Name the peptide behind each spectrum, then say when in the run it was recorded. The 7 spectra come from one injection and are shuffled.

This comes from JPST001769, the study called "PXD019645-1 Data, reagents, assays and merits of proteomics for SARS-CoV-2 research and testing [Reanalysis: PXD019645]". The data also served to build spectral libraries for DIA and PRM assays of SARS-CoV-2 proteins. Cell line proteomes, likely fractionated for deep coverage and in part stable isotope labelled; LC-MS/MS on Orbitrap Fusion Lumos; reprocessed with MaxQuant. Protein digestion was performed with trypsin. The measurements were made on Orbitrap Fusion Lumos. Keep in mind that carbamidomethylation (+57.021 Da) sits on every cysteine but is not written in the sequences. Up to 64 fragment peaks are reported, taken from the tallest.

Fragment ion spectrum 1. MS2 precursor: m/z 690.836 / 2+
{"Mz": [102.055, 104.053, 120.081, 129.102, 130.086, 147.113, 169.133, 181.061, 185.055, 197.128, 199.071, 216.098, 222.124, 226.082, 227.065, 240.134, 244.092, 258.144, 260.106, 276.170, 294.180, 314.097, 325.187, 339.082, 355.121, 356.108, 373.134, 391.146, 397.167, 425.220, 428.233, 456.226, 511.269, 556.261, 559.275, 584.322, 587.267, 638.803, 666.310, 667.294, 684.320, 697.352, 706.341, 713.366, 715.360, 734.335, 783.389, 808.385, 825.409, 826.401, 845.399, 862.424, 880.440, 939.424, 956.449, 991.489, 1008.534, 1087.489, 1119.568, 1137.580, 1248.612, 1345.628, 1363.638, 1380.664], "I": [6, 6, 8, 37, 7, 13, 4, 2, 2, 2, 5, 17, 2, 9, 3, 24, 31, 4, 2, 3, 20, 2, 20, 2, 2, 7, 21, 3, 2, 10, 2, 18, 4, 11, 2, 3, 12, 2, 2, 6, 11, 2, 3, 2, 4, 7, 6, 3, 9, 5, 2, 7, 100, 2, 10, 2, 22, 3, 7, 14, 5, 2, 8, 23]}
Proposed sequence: NEEKPVQMMFK
Estimated probability: 99%
Matched peaks:
147.113 y_1
294.180 y_2
425.220 y_3
556.261 y_4
684.320 y_5
783.389 y_6
880.440 y_7
1008.534 y_8
1137.580 y_9
244.092 b_2
373.134 b_3
697.352 b_6
825.409 b_7
956.449 b_8
1087.489 b_9
129.102 y_1-H2O
130.086 y_1-NH3
276.170 y_2-H2O
667.294 y_5-NH3
1119.568 y_9-H2O
1248.612 y_10-H2O
226.082 b_2-H2O
227.065 b_2-NH3
355.121 b_3-H2O
356.108 b_3-NH3
808.385 b_7-NH3
939.424 b_8-NH3
216.098 a_2
1380.664 precursor
169.133 int. PV-CO
197.128 int. PV
240.134 int. EK-H2O
258.144 int. EK
260.106 int. QM
325.187 int. PVQ
391.146 int. QMM
456.226 int. PVQM
587.267 int. PVQMM
734.335 int. PVQMMF
102.055 imm E
104.053 imm M
120.081 imm F
Recorded at 7.3 min

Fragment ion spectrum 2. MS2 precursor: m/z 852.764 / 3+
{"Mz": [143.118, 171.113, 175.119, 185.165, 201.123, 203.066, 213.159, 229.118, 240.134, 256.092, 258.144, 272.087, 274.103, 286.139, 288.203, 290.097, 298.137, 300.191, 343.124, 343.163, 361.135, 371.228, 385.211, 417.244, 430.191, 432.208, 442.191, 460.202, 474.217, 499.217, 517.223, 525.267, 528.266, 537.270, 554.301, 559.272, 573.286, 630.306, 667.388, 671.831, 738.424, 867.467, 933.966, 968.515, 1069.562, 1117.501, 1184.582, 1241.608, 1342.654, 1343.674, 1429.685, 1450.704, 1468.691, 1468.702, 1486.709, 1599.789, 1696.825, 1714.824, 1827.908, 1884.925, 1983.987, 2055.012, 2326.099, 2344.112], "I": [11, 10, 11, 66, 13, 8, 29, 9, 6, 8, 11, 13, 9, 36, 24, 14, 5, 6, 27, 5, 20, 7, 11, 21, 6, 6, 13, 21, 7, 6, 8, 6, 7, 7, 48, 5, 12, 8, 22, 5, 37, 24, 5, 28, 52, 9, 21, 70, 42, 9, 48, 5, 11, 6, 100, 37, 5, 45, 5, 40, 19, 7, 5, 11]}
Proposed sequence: VLSDSAVGIDLGSTGDTTEALHELR
Estimated probability: 99%
Matched peaks:
175.119 y_1
288.203 y_2
417.244 y_3
554.301 y_4
667.388 y_5
738.424 y_6
867.467 y_7
968.515 y_8
1069.562 y_9
1184.582 y_10
1241.608 y_11
1342.654 y_12
671.831 y_12^2
1429.685 y_13
1486.709 y_14
1599.789 y_15
1714.824 y_16
1827.908 y_17
1884.925 y_18
1983.987 y_19
2055.012 y_20
2344.112 y_23
213.159 b_2
300.191 b_3
573.286 b_6
537.270 y_4-NH3
1468.702 y_14-H2O
1696.825 y_16-H2O
933.966 y_18-H2O^2
2326.099 y_23-H2O
185.165 a_2
143.118 int. AV-CO
171.113 int. AV
201.123 int. LS
203.066 int. SD
229.118 int. ID
240.134 int. SAV-H2O
256.092 int. DSA-H2O
258.144 int. SAV
272.087 int. SDS-H2O
274.103 int. DSA
286.139 int. GID
290.097 int. SDS
361.135 int. SDSA
Recorded at 12.7 min

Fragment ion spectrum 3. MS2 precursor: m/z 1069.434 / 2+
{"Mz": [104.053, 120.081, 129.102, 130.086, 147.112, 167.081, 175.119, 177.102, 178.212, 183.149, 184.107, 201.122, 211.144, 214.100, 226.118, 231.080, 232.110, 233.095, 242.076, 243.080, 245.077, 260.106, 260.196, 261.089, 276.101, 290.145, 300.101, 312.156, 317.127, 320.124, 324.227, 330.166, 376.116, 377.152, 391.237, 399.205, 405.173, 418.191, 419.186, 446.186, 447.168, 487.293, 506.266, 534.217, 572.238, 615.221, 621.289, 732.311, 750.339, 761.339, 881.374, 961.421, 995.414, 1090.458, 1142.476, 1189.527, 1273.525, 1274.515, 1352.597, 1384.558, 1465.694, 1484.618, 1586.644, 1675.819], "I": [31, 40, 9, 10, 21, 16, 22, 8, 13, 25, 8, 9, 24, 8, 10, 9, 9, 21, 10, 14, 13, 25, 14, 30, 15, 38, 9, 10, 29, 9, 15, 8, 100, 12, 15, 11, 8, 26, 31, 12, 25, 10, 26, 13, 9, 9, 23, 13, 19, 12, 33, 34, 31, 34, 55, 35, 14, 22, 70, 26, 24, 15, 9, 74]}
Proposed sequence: MEDLTM[Oxidation]QMFNMEDDMLK
Estimated probability: 99%
Matched peaks:
147.112 y_1
260.196 y_2
391.237 y_3
506.266 y_4
621.289 y_5
750.339 y_6
881.374 y_7
995.414 y_8
1142.476 y_9
1273.525 y_10
261.089 b_2
376.116 b_3
129.102 y_1-H2O
130.086 y_1-NH3
732.311 y_6-H2O
1384.558 y_11-NH3
1484.618 y_12-CH4SO
243.080 b_2-H2O
572.238 b_5-H2O
233.095 a_2
312.156 int. DLT-H2O
330.166 int. DLT
104.053 imm M
120.081 imm F
Likely co-fragmented peptide: QMGFPLIYVEAEQVEDDR, 2+, precursor 1070.01. Ions: y_1 175.119, b_2 260.106, y_2 290.145, b_3 317.127, y_3 405.173, y_4 534.217, y_6 761.339, y_8 961.421, y_9 1090.458, y_10 1189.527, y_11 1352.597, y_14 1675.819
Recorded at 15.8 min

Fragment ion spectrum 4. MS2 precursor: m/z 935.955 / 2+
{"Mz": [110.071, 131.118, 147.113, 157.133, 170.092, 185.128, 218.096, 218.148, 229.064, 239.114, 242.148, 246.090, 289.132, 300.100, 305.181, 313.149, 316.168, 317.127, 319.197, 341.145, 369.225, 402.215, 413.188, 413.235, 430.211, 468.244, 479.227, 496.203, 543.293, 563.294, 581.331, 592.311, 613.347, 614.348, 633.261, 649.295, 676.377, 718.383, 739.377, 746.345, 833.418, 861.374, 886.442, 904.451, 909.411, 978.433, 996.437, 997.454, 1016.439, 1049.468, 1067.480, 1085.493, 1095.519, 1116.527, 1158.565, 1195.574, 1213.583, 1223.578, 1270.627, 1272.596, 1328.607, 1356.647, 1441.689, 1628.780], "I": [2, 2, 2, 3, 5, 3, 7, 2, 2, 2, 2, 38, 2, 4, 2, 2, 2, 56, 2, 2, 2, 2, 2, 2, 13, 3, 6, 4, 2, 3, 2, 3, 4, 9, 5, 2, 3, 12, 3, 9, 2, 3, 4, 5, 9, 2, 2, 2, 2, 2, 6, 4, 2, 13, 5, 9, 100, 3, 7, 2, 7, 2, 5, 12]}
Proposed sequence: NMAILDPPDADHLYSAK
Estimated probability: 99%
Matched peaks:
147.113 y_1
218.148 y_2
305.181 y_3
468.244 y_4
581.331 y_5
718.383 y_6
833.418 y_7
904.451 y_8
1116.527 y_10
1213.583 y_11
1328.607 y_12
1441.689 y_13
246.090 b_2
317.127 b_3
430.211 b_4
543.293 b_5
886.442 y_8-H2O
1195.574 y_11-H2O
229.064 b_2-NH3
300.100 b_3-NH3
413.188 b_4-NH3
218.096 a_2
289.132 a_3
402.215 a_4
157.133 int. AI-CO
185.128 int. AI
316.168 int. MAI
413.235 int. AILD
496.203 int. PPDAD
633.261 int. PPDADH
649.295 int. PDADHL
110.071 imm H
Recorded at 11.1 min

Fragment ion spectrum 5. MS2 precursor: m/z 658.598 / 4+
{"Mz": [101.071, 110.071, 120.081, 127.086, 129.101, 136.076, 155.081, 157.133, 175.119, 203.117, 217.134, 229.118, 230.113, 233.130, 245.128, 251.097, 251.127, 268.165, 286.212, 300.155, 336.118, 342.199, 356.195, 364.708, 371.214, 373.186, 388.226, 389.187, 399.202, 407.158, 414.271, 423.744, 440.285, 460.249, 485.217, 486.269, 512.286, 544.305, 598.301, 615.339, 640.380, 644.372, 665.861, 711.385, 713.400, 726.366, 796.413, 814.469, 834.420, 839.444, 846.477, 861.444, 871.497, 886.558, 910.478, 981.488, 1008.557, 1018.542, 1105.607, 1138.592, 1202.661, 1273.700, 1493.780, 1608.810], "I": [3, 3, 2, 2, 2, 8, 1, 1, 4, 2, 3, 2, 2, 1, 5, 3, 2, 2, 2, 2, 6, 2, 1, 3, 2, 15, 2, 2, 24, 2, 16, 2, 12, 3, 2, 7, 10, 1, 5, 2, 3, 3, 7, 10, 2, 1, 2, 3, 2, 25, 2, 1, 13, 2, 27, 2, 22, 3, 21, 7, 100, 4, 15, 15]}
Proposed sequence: M[Oxidation]LSHLLQALDYGAPPHGGIALGLDR
Estimated probability: 98%
Matched peaks:
175.119 y_1
460.249 y_4
644.372 y_6
814.469 y_8
871.497 y_9
1008.557 y_10
1105.607 y_11
1202.661 y_12
1273.700 y_13
665.861 y_14^2
1493.780 y_15
1608.810 y_16
861.444 y_17^2
485.217 b_4
598.301 b_5
711.385 b_6
356.195 b_6^2
839.444 b_7
910.478 b_8
512.286 b_9^2
1138.592 b_10
544.305 y_11-H2O^2
846.477 b_8-CH4SO
233.130 a_2
229.118 int. LD
300.155 int. ALD
336.118 int. DYG
407.158 int. DYGA
101.071 imm Q
110.071 imm H
136.076 imm Y
Recorded at 13.3 min

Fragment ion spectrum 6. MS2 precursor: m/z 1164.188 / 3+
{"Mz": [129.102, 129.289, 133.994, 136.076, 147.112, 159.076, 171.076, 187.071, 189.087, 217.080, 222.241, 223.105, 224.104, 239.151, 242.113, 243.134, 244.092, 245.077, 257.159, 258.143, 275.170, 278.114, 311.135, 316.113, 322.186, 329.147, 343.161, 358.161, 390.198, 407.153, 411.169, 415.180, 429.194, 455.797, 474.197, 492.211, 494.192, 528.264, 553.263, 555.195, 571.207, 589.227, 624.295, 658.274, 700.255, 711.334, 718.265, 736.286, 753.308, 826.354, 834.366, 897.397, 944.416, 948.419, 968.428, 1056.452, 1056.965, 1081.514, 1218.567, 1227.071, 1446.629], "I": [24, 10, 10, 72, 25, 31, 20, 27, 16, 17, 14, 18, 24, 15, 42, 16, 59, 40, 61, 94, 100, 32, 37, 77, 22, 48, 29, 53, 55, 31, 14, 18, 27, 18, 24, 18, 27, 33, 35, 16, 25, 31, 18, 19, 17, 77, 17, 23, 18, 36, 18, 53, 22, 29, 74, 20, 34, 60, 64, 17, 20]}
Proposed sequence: GTTSYNEVADELVSEFTNSNNHLAADSAYDQK
Estimated probability: 99%
Matched peaks:
147.112 y_1
275.170 y_2
390.198 y_3
553.263 y_4
624.295 y_5
711.334 y_6
826.354 y_7
897.397 y_8
968.428 y_9
1081.514 y_10
1218.567 y_11
948.419 y_17^2
1056.452 y_19^2
1227.071 y_22^2
159.076 b_2
753.308 b_7
129.102 y_1-H2O
257.159 y_2-H2O
258.143 y_2-NH3
242.113 b_3-H2O
329.147 b_4-H2O
492.211 b_5-H2O
736.286 b_7-NH3
834.366 b_8-H2O
171.076 int. TS-H2O
187.071 int. AD
189.087 int. TS
217.080 int. SE
243.134 int. EL
244.092 int. NE
245.077 int. DE
278.114 int. YN
316.113 int. ADE
322.186 int. HLA
343.161 int. NEV
358.161 int. DEL
407.153 int. YNE
415.180 int. EVAD
429.194 int. ADEL
136.076 imm Y
Recorded at 15.0 min

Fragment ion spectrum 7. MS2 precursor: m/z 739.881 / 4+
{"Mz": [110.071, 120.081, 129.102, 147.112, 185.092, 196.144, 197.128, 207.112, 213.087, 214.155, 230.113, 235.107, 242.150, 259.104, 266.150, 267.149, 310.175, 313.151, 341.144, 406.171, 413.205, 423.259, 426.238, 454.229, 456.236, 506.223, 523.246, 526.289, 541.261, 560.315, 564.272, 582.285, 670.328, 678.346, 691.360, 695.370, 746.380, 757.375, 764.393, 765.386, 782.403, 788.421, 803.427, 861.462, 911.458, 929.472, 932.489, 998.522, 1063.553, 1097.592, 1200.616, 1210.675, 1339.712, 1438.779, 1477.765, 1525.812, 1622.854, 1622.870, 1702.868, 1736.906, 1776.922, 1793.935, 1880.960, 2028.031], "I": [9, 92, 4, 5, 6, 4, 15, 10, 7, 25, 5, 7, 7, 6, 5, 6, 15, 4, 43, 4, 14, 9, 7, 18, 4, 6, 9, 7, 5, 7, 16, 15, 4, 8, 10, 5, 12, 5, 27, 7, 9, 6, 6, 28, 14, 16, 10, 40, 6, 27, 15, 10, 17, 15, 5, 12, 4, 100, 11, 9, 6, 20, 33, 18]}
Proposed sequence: QLPDQISFFSGNPSVEIVHGIMHLYK
Estimated probability: 99%
Matched peaks:
147.112 y_1
310.175 y_2
423.259 y_3
560.315 y_4
691.360 y_5
861.462 y_7
998.522 y_8
1097.592 y_9
1210.675 y_10
1339.712 y_11
1438.779 y_12
1525.812 y_13
1622.870 y_14
1736.906 y_15
1793.935 y_16
1880.960 y_17
2028.031 y_18
242.150 b_2
454.229 b_4
582.285 b_5
695.370 b_6
782.403 b_7
929.472 b_8
129.102 y_1-H2O
803.427 y_14-NH3^2
1776.922 y_16-NH3
564.272 b_5-H2O
678.346 b_6-NH3
764.393 b_7-H2O
911.458 b_8-H2O
214.155 a_2
185.092 int. PS
207.112 int. SF-CO
213.087 int. PD
235.107 int. SF
259.104 int. SGN
341.144 int. PDQ
406.171 int. FSGN
413.205 int. PSVE
526.289 int. PSVEI
541.261 int. PDQIS
110.071 imm H
120.081 imm F
Recorded at 16.0 min